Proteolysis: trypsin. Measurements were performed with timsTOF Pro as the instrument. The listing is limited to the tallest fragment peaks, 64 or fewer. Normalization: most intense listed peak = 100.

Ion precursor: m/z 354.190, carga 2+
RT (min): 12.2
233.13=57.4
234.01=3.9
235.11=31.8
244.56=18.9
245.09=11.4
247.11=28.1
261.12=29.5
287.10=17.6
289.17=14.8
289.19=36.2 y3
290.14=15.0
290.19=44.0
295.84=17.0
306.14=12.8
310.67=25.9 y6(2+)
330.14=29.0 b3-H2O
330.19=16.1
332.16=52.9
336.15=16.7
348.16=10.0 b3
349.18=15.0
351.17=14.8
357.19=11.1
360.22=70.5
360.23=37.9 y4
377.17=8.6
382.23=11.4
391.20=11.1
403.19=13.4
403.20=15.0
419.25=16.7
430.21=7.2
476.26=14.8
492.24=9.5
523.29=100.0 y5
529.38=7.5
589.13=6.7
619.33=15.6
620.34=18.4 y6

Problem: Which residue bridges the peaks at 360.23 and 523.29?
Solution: The gap amounts to 163.06; the matching residue is tyrosine (Y) at residue mass 163.06.

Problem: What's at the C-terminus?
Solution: Lysine, K.

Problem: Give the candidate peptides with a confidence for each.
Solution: SPYAAAK (confidence 95%)